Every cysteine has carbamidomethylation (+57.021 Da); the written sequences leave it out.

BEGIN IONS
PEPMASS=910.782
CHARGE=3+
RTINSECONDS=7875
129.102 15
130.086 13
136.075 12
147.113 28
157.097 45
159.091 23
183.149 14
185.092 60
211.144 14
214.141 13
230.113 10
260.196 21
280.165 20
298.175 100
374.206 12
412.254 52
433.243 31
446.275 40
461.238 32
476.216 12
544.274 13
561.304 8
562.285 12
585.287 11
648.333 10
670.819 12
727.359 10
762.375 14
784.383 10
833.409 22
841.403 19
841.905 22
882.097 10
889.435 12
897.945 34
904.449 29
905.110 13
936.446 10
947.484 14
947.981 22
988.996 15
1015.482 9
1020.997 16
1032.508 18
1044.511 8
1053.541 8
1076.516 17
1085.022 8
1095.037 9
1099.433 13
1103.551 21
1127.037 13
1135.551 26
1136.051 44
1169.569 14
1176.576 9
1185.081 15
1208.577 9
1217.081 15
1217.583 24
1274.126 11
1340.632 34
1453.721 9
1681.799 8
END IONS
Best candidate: SPLYTQM(ox)VLNNVGQYAATPGSDFLK
Chance of being right: 0.99
Mods: oxidation on M7
Formula: C122H188N30O39S
Calculated mass: 2729.3371 Da
Intensity explained: 74%
Bond coverage: 13 of 24
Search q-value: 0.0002
Precursor neutral mass: 2729.324 Da
Annotation: 147.11 [y1 +K], 260.20 [y2 +L], 1169.57 [y11], 585.29 [y11^2], 1453.72 [y14 +VGQ], 727.36 [y14^2], 784.38 [y15^2 +N], 1681.80 [y16 +N], 841.40 [y16^2], 897.95 [y17^2 +L], 947.48 [y18^2 +V], 1021.00 [y19^2 +M(ox)], 1085.02 [y20^2 +Q], 1135.55 [y21^2 +T], 1217.08 [y22^2 +Y], 185.09 [b2 +SP], 298.18 [b3 +L], 461.24 [b4 +Y], 562.29 [b5 +T], 936.45 [b8 +QM(ox)V], 129.10 [y1-H2O], 130.09 [y1-NH3], 648.33 [y6-H2O], 889.44 [y17-NH3^2], 989.00 [y19-CH4SO^2], 1076.52 [y20-NH3^2], 1103.55 [y21-CH4SO^2], 1127.04 [y21-NH3^2], 1185.08 [y22-CH4SO^2], 1208.58 [y22-NH3^2], 280.17 [b3-H2O], 544.27 [b5-H2O], 1032.51 [b9-NH3], 157.10 [a2], 433.24 [a4], 905.11 [precursor-NH3^3], 183.15 [int(PL-CO)], 211.14 [int(PL)], 230.11 [int(TQ)], 374.21 [int(PLY)], 476.22 [int(TQM(ox)V)], 136.08 [immonium Y], 841.91 [y16^2 M+1], 947.98 [y18^2 M+1], 1136.05 [y21^2 M+1], 1217.58 [y22^2 M+1]

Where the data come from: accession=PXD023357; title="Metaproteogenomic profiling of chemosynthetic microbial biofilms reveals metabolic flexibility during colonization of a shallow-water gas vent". The sample: organism: microbial mat metagenome (Epsilon- and Gammaproteobacteria); material: filamentous microbial biofilm; setting: shallow-water marine gas vent, about 3 m depth; extract: total protein, Laemmli buffer and urea, in-gel trypsin digest; method: label-free nanoLC-MS/MS, C18, Q Exactive HF, data-dependent acquisition. Enzymatic digestion was performed using trypsin.